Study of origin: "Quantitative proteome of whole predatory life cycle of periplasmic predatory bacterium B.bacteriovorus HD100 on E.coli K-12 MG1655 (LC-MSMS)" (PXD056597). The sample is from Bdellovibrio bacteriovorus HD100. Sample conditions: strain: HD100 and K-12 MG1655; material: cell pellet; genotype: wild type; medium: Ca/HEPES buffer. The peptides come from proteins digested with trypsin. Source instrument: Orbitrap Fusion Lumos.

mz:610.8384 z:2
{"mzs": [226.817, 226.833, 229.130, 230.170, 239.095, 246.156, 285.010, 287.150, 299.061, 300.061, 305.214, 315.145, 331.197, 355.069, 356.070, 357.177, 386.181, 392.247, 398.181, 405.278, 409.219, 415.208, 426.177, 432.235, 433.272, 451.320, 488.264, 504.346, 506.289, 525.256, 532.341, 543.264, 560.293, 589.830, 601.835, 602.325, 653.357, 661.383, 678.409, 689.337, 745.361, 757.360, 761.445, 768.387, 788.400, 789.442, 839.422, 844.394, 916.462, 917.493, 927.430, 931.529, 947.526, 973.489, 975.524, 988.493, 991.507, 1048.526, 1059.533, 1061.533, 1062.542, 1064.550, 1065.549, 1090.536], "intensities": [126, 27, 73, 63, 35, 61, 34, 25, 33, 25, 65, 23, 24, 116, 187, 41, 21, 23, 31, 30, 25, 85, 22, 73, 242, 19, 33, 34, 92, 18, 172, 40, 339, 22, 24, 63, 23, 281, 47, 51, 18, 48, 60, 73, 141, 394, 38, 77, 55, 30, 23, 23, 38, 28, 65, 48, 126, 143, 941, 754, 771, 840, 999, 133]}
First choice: (tmtpro)-QVEQWAR
Match confidence: 99%
Alternatives: none close
PTMs: a TMTpro tag on the N-terminus
Theoretical neutral mass: 1219.6634 Da
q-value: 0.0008
Protein's organism: Bdellovibrio bacteriovorus
Measured neutral mass: 1219.662 Da
Residues the ladder does not order: A6-R7
Annotated peaks: 246.156: y2, 432.235: y3, 560.293: y4, 689.337: y5, 788.400: y6, 433.272: b1, 532.341: b2, 661.383: b3, 789.442: b4, 975.524: b5, 229.130: y2-17, 415.208: y3-17, 543.264: y4-17, 405.278: a1, 504.346: a2, 761.445: a4, 947.526: a5, 601.835: precursor-18^2, 602.325: precursor-17^2, 357.177: int(VEQ), 386.181: int(QWA), 305.214: whole tag